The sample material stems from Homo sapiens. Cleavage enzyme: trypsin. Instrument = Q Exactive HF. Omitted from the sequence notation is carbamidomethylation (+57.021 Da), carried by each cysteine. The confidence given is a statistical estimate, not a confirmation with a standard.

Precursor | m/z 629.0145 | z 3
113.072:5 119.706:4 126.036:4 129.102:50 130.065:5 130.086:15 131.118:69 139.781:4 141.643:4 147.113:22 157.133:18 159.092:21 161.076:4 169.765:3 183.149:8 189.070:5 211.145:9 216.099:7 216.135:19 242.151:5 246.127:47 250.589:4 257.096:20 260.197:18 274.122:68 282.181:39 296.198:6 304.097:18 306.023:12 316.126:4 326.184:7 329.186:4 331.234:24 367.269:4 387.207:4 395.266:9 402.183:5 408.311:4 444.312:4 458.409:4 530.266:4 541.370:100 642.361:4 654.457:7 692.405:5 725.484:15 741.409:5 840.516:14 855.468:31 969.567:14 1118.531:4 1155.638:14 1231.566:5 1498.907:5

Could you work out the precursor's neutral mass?
The m/z less the proton mass (1.00728), all multiplied by 3, is 1884.022 Da.

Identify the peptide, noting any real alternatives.
1. LCIQSKWEDAIPLALK: almost certain, 99%

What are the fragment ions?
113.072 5 unassigned
119.706 4 unassigned
126.036 4 unassigned
129.102 50 y1-H2O
130.065 5 unassigned
130.086 15 y1-NH3
131.118 69 unassigned
139.781 4 unassigned
141.643 4 unassigned
147.113 22 y1
157.133 18 unassigned
159.092 21 imm. W
161.076 4 unassigned
169.765 3 unassigned
183.149 8 IP-CO internal
189.070 5 unassigned
211.145 9 IP internal
216.099 7 QS internal
216.135 19 SK internal
242.151 5 IQ internal
246.127 47 a2
250.589 4 unassigned
257.096 20 unassigned
260.197 18 y2
274.122 68 b2
282.181 39 AIP internal
296.198 6 unassigned
304.097 18 unassigned
306.023 12 unassigned
316.126 4 WE internal
326.184 7 unassigned
329.186 4 unassigned
331.234 24 y3
367.269 4 unassigned
387.207 4 b3
395.266 9 AIPL internal
402.183 5 CIQ internal
408.311 4 unassigned
444.312 4 y4
458.409 4 unassigned
530.266 4 unassigned
541.370 100 y5
642.361 4 y11(2+)
654.457 7 y6
692.405 5 unassigned
725.484 15 y7
741.409 5 y13-NH3(2+)
840.516 14 y8
855.468 31 unassigned
969.567 14 y9
1118.531 4 unassigned
1155.638 14 y10
1231.566 5 b10
1498.907 5 unassigned